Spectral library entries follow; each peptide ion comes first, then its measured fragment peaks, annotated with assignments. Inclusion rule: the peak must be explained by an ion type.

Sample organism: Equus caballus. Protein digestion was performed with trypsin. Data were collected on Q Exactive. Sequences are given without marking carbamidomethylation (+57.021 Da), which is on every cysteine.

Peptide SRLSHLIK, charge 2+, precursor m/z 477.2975
• 581.314 → 1.000 b5
• 147.112 → 0.562 y1
• 291.160 → 0.507 b5^2+
• 130.086 → 0.423 y1-17
• 129.102 → 0.421 y1-18
• 666.402 → 0.347 a6
• 110.071 → 0.314 imm. H
• 694.397 → 0.307 b6
• 260.196 → 0.217 y2
• 553.320 → 0.216 a5
• 347.702 → 0.165 b6^2+
• 779.485 → 0.100 a7
• 444.255 → 0.099 b4
• 227.113 → 0.091 b2-17
• 807.478 → 0.064 b7
• 244.139 → 0.057 b2
• 282.155 → 0.054 b5-18^2+
• 564.289 → 0.046 b5-17
• 338.181 → 0.028 internal LSH
• 373.280 → 0.018 y3
ID confidence: very high

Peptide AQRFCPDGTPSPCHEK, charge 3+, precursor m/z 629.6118
• 670.295 → 1.000 y5
• 129.102 → 0.898 y1-18
• 854.379 → 0.696 y7
• 110.071 → 0.660 imm. H
• 157.097 → 0.617 internal PS-28
• 185.092 → 0.553 internal PS
• 663.302 → 0.517 b5
• 875.379 → 0.504 b7
• 413.213 → 0.491 y3
• 213.086 → 0.409 internal PD
• 635.306 → 0.331 a5
• 757.328 → 0.331 y6
• 932.402 → 0.320 b8
• 267.108 → 0.315 internal HE
• 1005.454 → 0.264 a9
• 356.202 → 0.263 b3
• 573.243 → 0.251 y4
• 524.192 → 0.228 internal PCHE
• 270.108 → 0.218 internal PDG
• 258.143 → 0.200 y2-18
• 133.043 → 0.199 imm. C(cam)
• 120.081 → 0.192 imm. F
• 503.270 → 0.187 b4
• 335.652 → 0.184 y5^2+
• 167.081 → 0.176 internal PS-18
• 130.086 → 0.167 y1-17
• 200.102 → 0.164 b2
• 147.112 → 0.157 y1
• 395.148 → 0.149 internal PCH
• 276.155 → 0.129 y2
• 427.693 → 0.123 y7^2+
• 1033.444 → 0.116 b9
• 239.113 → 0.111 internal HE-28
• 298.096 → 0.109 internal CH
• 427.138 → 0.104 internal CHE
• 475.276 → 0.098 a4
• 579.234 → 0.092 internal PSPCH
• 1015.436 → 0.092 b9-18
• 249.097 → 0.062 internal HE-18
ID confidence: very high

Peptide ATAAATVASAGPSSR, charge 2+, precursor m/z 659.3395
• 226.118 → 1.000 b3-18
• 732.361 → 0.982 y8
• 932.477 → 0.601 y10
• 155.081 → 0.581 b2-18
• 661.324 → 0.500 y7
• 244.129 → 0.435 b3
• 297.155 → 0.374 b4-18
• 831.430 → 0.369 y9
• 503.256 → 0.362 y5
• 1003.512 → 0.350 y11
• 315.165 → 0.329 b4
• 173.091 → 0.329 b2
• 574.292 → 0.273 y6
• 175.118 → 0.245 y1
• 486.229 → 0.184 y5-17
• 145.097 → 0.171 a2
• 469.239 → 0.154 b6-18
ID confidence: very high

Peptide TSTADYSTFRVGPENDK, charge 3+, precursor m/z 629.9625
• 161.092 → 1.000 a2
• 136.075 → 0.935 imm. Y
• 129.102 → 0.555 y1-18
• 145.097 → 0.477 internal TA-28
• 147.112 → 0.453 y1
• 251.102 → 0.441 internal YS
• 189.087 → 0.424 b2
• 171.076 → 0.407 b2-18
• 706.842 → 0.320 y12^2+
• 130.086 → 0.317 y1-17
• 173.092 → 0.292 internal TA
• 288.118 → 0.278 internal TAD
• 262.139 → 0.278 y2
• 1249.617 → 0.258 y11
• 625.311 → 0.242 y11^2+
• 764.356 → 0.234 y13^2+
• 376.182 → 0.216 y3
• 272.123 → 0.206 b3-18
• 659.298 → 0.183 y6
• 799.874 → 0.146 y14^2+
• 602.276 → 0.125 y5
• 352.150 → 0.123 internal YST
• 127.087 → 0.121 internal GP-28
• 359.156 → 0.118 y3-17
• 1061.534 → 0.117 y9
• 1162.589 → 0.117 y10
• 270.108 → 0.107 internal TAD-18
• 223.107 → 0.106 internal YS-28
• 581.796 → 0.092 y10^2+
• 155.081 → 0.087 internal GP
• 758.367 → 0.085 y7
• 279.097 → 0.080 internal DY
• 187.071 → 0.079 internal AD
• 850.398 → 0.078 y15^2+
• 914.469 → 0.076 y8
• 244.129 → 0.073 y2-18
• 1232.593 → 0.073 y11-17
• 120.081 → 0.072 imm. F
• 227.102 → 0.071 internal PE
• 199.107 → 0.057 internal PE-28
• 456.171 → 0.055 internal PEND
• 698.333 → 0.053 y12-17^2+
ID confidence: very high